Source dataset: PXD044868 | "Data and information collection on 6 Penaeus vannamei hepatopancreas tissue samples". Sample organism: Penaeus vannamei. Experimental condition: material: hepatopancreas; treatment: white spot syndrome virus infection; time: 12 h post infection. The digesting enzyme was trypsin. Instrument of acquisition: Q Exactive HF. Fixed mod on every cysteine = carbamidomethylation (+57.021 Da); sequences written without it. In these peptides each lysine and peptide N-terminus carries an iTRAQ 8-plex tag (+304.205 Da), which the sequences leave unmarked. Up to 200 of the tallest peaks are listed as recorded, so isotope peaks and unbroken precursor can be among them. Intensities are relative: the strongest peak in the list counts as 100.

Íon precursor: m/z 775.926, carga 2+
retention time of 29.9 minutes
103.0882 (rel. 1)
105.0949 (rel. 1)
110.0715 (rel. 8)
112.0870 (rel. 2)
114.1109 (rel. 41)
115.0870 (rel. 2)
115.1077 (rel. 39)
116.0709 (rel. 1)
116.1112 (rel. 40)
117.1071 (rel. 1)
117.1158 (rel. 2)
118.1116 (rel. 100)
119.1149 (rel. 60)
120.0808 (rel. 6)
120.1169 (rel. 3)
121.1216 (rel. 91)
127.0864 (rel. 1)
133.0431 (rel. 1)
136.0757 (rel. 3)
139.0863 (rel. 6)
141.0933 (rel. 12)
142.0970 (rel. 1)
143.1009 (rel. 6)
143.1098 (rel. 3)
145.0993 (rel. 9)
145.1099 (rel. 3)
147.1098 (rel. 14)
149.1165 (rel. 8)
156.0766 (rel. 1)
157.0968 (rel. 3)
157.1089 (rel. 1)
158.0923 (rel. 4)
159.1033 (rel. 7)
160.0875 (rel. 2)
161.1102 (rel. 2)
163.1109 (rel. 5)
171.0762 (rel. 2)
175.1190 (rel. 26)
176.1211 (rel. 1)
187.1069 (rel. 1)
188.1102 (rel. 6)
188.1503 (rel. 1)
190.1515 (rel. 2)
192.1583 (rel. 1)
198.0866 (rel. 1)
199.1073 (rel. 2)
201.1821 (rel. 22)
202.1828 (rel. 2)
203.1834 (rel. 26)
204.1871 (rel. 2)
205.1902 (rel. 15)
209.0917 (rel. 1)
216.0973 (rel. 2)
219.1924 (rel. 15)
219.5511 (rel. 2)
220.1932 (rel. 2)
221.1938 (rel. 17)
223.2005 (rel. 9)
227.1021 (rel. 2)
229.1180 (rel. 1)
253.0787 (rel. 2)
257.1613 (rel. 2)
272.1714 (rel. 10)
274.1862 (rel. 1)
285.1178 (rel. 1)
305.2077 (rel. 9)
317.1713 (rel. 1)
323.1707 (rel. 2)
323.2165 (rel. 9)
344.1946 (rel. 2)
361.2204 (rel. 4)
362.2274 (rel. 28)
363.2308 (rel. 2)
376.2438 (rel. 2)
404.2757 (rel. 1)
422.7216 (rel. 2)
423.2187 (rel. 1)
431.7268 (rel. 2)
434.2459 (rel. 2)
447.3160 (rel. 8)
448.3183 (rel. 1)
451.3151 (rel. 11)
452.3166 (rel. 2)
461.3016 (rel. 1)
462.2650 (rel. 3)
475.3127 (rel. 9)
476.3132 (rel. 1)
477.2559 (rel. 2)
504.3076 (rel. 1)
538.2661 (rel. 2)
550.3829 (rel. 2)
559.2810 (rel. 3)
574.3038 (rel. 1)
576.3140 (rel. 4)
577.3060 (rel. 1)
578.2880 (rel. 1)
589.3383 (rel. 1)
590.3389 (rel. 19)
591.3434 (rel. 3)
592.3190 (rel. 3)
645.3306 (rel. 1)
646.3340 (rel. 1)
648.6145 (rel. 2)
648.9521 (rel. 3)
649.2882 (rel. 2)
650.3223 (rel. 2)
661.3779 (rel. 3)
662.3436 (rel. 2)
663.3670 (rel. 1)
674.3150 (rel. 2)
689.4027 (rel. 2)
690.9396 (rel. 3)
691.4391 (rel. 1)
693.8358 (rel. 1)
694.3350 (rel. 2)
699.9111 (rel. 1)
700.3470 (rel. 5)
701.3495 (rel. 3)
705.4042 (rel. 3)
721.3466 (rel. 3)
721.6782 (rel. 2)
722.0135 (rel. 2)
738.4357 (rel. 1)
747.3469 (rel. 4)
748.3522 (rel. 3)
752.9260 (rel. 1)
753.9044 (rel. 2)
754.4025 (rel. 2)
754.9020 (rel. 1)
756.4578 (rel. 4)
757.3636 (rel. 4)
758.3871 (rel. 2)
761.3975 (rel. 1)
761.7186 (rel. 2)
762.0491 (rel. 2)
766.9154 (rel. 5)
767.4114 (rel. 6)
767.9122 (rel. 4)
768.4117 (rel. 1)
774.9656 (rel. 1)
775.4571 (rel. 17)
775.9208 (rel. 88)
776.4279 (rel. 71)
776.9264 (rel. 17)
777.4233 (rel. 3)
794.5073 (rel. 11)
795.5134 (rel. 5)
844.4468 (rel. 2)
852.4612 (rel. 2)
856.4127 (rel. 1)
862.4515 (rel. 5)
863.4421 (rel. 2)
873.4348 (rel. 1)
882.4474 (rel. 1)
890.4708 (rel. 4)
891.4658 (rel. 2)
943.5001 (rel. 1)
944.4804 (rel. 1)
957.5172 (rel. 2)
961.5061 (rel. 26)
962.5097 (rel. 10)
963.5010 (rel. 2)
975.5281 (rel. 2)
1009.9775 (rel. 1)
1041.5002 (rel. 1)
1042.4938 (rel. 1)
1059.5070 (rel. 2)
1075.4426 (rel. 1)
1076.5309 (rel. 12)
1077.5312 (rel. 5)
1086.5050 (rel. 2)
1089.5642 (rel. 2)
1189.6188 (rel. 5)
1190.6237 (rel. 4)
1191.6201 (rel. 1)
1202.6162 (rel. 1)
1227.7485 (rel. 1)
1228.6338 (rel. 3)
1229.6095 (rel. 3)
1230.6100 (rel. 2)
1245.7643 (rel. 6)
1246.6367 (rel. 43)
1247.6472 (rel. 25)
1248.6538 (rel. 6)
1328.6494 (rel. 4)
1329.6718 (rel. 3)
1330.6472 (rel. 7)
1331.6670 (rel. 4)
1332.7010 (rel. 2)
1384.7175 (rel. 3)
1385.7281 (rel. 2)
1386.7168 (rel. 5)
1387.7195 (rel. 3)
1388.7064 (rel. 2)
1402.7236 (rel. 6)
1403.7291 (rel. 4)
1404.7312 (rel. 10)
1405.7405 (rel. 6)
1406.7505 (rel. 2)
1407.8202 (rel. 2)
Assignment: GIDANSINTSVR (confident, 99%)
Chemical formula: C57[13C]7H111N20[15N]O23
Explained intensity: 58%
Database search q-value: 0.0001
Cleavage: one end was not made by the enzyme
Annotated peaks: 112.0870 immonium R-NH3 | 114.1109 tag reporter | 115.1077 tag reporter | 116.1112 tag reporter | 117.1071 tag reporter | 117.1158 tag reporter | 118.1116 tag reporter | 119.1149 tag reporter | 120.1169 tag reporter | 121.1216 tag reporter | 157.1089 y1-H2O+ | 158.0923 y1-NH3+ | 175.1190 y1+ | 176.1211 y1+ 13C | 257.1613 y2-NH3+ | 274.1862 y2+ | 344.1946 y3-NH3+ | 361.2204 y3+ | 362.2274 b1+ | 363.2308 b1+ 13C | 447.3160 a2+ | 448.3183 a2+ 13C | 462.2650 y4+ | 475.3127 b2+ | 476.3132 b2+ 13C | 559.2810 y5-NH3+ | 576.3140 y5+ | 590.3389 b3+ | 591.3434 b3+ 13C | 661.3779 b4+ | 689.4027 y6+ | 758.3871 b5-NH3+ | 766.9154 p-H2O++ | 767.4114 p-NH3++ | 767.9122 p-NH3++ 13C | 768.4117 p-NH3++ 13C2 | 775.9208 p++ | 776.4279 p++ 13C | 776.9264 p++ 13C2 | 777.4233 p++ 13C3 | 844.4468 b6-H2O+ | 862.4515 b6+ | 873.4348 y8-NH3+ | 890.4708 y8+ | 943.5001 y9-H2O+ | 944.4804 y9-NH3+ | 957.5172 b7-H2O+ | 961.5061 y9+ | 962.5097 y9+ 13C | 975.5281 b7+ | 1059.5070 y10-NH3+ | 1076.5309 y10+ | 1077.5312 y10+ 13C | 1089.5642 b8+ | 1189.6188 y11+ | 1190.6237 y11+ 13C | 1191.6201 y11+ 13C2